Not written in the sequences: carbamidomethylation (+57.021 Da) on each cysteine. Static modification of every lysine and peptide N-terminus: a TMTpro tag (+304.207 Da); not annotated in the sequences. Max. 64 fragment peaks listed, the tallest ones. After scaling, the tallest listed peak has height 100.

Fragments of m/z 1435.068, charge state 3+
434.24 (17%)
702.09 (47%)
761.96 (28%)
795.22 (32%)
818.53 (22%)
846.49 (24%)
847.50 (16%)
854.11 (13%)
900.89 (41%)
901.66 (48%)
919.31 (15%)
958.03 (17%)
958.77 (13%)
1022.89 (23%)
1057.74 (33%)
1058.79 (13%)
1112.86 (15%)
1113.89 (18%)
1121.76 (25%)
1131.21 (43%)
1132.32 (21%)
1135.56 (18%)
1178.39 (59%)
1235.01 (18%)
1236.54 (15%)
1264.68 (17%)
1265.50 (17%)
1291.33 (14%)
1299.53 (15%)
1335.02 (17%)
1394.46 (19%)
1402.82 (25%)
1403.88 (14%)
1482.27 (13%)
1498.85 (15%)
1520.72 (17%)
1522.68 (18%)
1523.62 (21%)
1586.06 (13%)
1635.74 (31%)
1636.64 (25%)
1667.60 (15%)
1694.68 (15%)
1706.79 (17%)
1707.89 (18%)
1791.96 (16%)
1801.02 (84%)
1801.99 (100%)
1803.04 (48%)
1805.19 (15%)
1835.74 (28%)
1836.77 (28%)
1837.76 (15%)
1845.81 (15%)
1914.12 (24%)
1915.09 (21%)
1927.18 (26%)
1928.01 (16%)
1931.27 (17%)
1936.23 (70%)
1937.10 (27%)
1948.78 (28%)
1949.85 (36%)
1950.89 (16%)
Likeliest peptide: EPWECEEEELAEILQAELPDADKYEINK
ID confidence: high, 99%
Modifications: only the fixed ones | Molecular formula: C172[13C]21H299N37[15N]6O64S | Calculated mass: 4302.1711 Da | Share of listed intensity explained: 68% | Bond coverage: 18 of 27
Fragment matches: b1 at 434.24 | y6++ at 702.09 | b9++ at 761.96 | y8++ at 795.22 | b10++ or a4 at 818.53 | b4 at 846.49 | b4 isotope at 847.50 | b11++ at 854.11 | y10++ at 900.89 | y13++ at 1057.74 | y14-H2O++ at 1112.86 | y14++ at 1121.76 | b16++ at 1131.21 | b6 at 1135.56 | y15++ at 1178.39 | y16++ at 1235.01 | a7 at 1236.54 | b7 at 1264.68 | b7 isotope at 1265.50 | y17++ at 1299.53 | y18++ at 1335.02 | y6 at 1402.82 | y6 isotope at 1403.88 | y21++ at 1520.72 | b9 at 1522.68 | b9 isotope at 1523.62 | b10 at 1635.74 | b10 isotope at 1636.64 | b23++ at 1667.60 | b11 at 1706.79 | b11 isotope at 1707.89 | y10 at 1801.02 | y10 isotope at 1801.99 | b12 at 1835.74 | b12 isotope at 1836.77 | y11 at 1914.12 | y11 isotope at 1915.09 | b27++ at 1927.18 | b13 at 1948.78 | b13 isotope at 1949.85

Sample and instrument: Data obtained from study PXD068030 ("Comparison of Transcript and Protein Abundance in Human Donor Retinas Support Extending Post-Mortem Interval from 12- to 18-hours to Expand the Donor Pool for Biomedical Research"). Source species: Homo sapiens. Protease used: trypsin. The instrument in this experiment was Orbitrap Eclipse; ions were fragmented by CID. Expect fragment mass errors of up to 0.5 m/z.